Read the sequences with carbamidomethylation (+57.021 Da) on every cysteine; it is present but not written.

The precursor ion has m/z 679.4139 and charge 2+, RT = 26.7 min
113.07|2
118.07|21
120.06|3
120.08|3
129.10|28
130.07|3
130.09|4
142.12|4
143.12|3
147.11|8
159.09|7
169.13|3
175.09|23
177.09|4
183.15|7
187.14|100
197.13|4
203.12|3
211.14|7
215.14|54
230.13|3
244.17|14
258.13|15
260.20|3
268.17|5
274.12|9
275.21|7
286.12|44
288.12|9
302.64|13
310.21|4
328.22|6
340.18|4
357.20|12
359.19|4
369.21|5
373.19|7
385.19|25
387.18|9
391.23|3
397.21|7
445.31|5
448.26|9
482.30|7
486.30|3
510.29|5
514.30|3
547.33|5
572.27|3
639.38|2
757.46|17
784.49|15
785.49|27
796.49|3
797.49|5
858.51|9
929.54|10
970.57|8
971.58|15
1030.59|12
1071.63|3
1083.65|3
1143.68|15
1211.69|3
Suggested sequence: TILTATPIVGFPK
Match confidence: high, 99%
Runners-up: n/a
Molecular formula: C65H108N14O17
Monoisotopic mass: 1356.8017 Da
Precursor error: +8.5 ppm
Explained intensity: 48%
Backbone bonds with an ion: 10 of 12
Protein: CBM20 domain-containing protein (LOC100828289, I1HLG1)
Matched peaks:
120.08 imm(F)
129.10 y1-H2O
130.09 y1-NH3
147.11 y1
183.15 internal PI-CO
187.14 a2
197.13 b2-H2O
211.14 internal PI
215.14 b2
244.17 y2
310.21 b3-H2O
328.22 b3
391.23 y3
448.26 y4
482.30 b5-H2O
514.30 internal PIVGF
547.33 y5
757.46 y7
858.51 y8
929.54 y9
1030.59 y10
1143.68 y11
1211.69 b12

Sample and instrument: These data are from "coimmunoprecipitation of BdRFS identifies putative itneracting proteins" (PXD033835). The biological material was derived from Brachypodium distachyon. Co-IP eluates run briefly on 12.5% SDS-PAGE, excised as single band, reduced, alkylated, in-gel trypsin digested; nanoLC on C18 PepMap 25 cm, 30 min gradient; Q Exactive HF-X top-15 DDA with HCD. Experimental condition: material: leaf; health: healthy; extract: co-immunoprecipitation eluate, in-gel trypsin digest. Proteins were digested with trypsin. The spectra were recorded with HCD fragmentation.